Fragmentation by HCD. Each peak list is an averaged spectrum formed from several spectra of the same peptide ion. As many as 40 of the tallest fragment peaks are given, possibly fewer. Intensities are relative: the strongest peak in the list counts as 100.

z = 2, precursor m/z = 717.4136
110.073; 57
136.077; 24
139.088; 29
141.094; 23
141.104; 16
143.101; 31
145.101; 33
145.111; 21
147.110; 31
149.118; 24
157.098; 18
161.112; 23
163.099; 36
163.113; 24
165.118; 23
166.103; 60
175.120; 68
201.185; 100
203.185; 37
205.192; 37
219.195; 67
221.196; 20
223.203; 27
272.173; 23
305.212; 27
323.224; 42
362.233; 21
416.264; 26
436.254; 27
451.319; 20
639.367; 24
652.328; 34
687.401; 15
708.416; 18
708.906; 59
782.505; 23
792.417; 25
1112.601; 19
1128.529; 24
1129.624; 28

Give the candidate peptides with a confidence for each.
[iTRAQ8plex]-MTDLIQRPR
Match probability: 0.99
Next best: none close

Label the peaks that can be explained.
{"y1": 175.12, "y2": 272.17, "whole tag": 305.21, "b1": 436.25, "b3": 652.33, "parent-H2O^2": 708.42, "parent-NH3^2": 708.91, "y6": 782.51}

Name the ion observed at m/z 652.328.
m/z 652.328 is due to b3, that is, the first 3 residues (MTD), charge 1+.

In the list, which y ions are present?
y1, y2 and y6.

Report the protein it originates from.
Delta-aminolevulinic acid dehydratase (hemB, P0ACB2), residues 1 to 9.

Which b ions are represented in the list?
b1 and b3.